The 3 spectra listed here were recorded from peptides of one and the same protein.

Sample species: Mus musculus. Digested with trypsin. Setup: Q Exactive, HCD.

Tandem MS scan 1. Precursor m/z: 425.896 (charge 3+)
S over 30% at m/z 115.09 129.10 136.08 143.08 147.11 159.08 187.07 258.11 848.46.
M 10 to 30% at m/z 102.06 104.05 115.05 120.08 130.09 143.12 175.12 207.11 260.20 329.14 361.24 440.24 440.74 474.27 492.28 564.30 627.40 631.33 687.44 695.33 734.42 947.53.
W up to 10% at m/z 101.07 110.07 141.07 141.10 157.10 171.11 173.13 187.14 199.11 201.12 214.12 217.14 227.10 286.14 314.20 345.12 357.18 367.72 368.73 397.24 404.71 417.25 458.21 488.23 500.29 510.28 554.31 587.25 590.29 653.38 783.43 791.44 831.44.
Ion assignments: 104.05 = imm(M); 115.09 = a2; 129.10 = y1-H2O; 130.09 = y1-NH3; 143.08 = b2; 143.12 = int(AV-CO); 147.11 = y1; 159.08 = int(AD-CO); 171.11 = int(AV); 187.07 = int(AD); 214.12 = int(VN); 258.11 = b3; 260.20 = y2; 286.14 = int(DAV); 329.14 = b4; 361.24 = y3; 367.72 = y5++; 474.27 = y7++; 488.23 = int(NK[GG]M); 492.28 = y4; 734.42 = y5; 831.44 = y6-NH3; 848.46 = y6; 947.53 = y7
Best hit: AADAVNK[GG]MTIK
Match confidence: 99%

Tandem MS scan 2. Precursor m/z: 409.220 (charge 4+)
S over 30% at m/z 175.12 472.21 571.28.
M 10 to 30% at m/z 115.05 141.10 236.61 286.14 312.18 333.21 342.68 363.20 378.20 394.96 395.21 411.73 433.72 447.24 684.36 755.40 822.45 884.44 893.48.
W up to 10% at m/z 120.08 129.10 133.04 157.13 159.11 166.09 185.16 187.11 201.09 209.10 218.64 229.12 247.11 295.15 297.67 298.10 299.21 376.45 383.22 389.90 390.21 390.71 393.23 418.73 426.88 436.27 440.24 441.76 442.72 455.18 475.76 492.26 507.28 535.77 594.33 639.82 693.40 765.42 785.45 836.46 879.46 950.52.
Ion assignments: 133.04 = imm(C(cam)); 159.11 = int(SV-CO); 175.12 = y1; 187.11 = int(SV); 201.09 = int(EA); 209.10 = int(HA); 229.12 = int(VE); 236.61 = y3++; 286.14 = y4++; 295.15 = y2-NH3; 298.10 = int(C[Carbamidomethyl]H); 312.18 = y2; 342.68 = y5++; 378.20 = y6++; 426.88 = y11+++; 433.72 = y7-H2O++; 440.24 = b7++; 442.72 = y7++; 455.18 = y3-NH3; 472.21 = y3; 475.76 = b8++; 492.26 = y8++; 535.77 = y9++; 571.28 = y4; 639.82 = y11++; 684.36 = y5; 755.40 = y6; 879.46 = b7; 884.44 = y7
Best hit: K[GG]LHASVEALVC[Carbamidomethyl]HR
Match confidence: 99%

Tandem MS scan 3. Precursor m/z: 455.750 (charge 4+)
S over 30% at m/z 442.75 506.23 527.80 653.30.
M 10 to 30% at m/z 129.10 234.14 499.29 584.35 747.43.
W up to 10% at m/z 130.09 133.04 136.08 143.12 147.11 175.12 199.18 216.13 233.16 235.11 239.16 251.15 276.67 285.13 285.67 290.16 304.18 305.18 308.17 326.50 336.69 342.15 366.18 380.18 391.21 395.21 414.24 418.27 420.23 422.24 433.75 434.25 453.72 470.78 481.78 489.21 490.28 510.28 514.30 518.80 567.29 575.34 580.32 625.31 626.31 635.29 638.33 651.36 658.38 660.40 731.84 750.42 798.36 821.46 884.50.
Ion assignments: 129.10 = y1-H2O; 130.09 = y1-NH3; 147.11 = y1; 216.13 = y2-H2O; 234.14 = y2; 235.11 = int(FS); 251.15 = int(LH); 304.18 = b2; 305.18 = y3; 308.17 = int(GLH); 391.21 = b3; 418.27 = y4; 433.75 = y7-H2O++; 442.75 = y7++; 489.21 = b4-NH3; 490.28 = y8-H2O++; 499.29 = y8++; 506.23 = b4; 514.30 = int(SK[GG]LA); 518.80 = y9-H2O++; 527.80 = y9++; 575.34 = y10-H2O++; 580.32 = int(LHSK[GG]); 584.35 = y10++; 625.31 = a5; 635.29 = b5-H2O; 653.30 = b5; 660.40 = y5; 747.43 = y6; 884.50 = y7
Best hit: RFSDFLGLHSK[GG]LASK
Match confidence: 99%

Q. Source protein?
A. Sorting nexin-2 (Snx2, Q9CWK8).

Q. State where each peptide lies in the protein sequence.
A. RFSDFLGLHSKLASK (183-197), AADAVNKMTIK (288-298), KLHASVEALVCHR (322-334).

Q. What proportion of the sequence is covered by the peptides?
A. Sequence coverage is 8% (39 of 519 residues).